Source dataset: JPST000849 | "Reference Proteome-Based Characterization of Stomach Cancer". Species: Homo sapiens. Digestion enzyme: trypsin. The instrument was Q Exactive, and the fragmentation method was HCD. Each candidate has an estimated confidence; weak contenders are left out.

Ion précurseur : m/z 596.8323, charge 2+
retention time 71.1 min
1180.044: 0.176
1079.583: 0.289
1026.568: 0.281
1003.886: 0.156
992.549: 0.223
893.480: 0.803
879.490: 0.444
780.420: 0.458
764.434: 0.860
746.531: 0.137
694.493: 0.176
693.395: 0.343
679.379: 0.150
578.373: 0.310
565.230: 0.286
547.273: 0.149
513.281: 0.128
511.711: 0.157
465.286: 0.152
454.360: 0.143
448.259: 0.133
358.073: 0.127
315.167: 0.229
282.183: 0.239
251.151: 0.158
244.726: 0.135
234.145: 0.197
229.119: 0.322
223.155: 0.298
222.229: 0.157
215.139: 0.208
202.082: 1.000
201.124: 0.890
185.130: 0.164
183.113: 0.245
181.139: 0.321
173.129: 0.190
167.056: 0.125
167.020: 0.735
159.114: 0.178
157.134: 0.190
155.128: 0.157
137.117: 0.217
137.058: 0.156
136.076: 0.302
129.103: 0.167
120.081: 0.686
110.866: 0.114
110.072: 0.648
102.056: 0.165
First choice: LSVEADINGLR[Label:13C(6)], probability 0.90
Chemical formula: C44[13C]6H87N15O18
Calculated monoisotopic mass: 1191.6555 Da
Precursor mass error: -4.6 ppm
Matched intensity: 35%
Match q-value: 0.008
Protein: Keratin, type I cytoskeletal 17 (KRT17, Q04695)
Measured neutral mass: 1191.650 Da
Residues whose order the peaks leave open: N8-L10
Fragment ions:
1180.044: 0.176 "unassigned"
1079.583: 0.289 "y10"
1026.568: 0.281 "unassigned"
1003.886: 0.156 "unassigned"
992.549: 0.223 "y9"
893.480: 0.803 "y8"
879.490: 0.444 "unassigned"
780.420: 0.458 "unassigned"
764.434: 0.860 "y7"
746.531: 0.137 "unassigned"
694.493: 0.176 "unassigned"
693.395: 0.343 "y6"
679.379: 0.150 "unassigned"
578.373: 0.310 "y5"
565.230: 0.286 "unassigned"
547.273: 0.149 "unassigned"
513.281: 0.128 "unassigned"
511.711: 0.157 "unassigned"
465.286: 0.152 "y4"
454.360: 0.143 "unassigned"
448.259: 0.133 "y4-NH3"
358.073: 0.127 "unassigned"
315.167: 0.229 "unassigned"
282.183: 0.239 "b3-H2O"
251.151: 0.158 "unassigned"
244.726: 0.135 "unassigned"
234.145: 0.197 "unassigned"
229.119: 0.322 "unassigned"
223.155: 0.298 "unassigned"
222.229: 0.157 "unassigned"
215.139: 0.208 "unassigned"
202.082: 1.000 "unassigned"
201.124: 0.890 "b2"
185.130: 0.164 "unassigned"
183.113: 0.245 "b2-H2O"
181.139: 0.321 "y1"
173.129: 0.190 "a2"
167.056: 0.125 "unassigned"
167.020: 0.735 "unassigned"
159.114: 0.178 "unassigned"
157.134: 0.190 "unassigned"
155.128: 0.157 "unassigned"
137.117: 0.217 "unassigned"
137.058: 0.156 "unassigned"
136.076: 0.302 "unassigned"
129.103: 0.167 "unassigned"
120.081: 0.686 "unassigned"
110.866: 0.114 "unassigned"
110.072: 0.648 "unassigned"
102.056: 0.165 "imm(E)"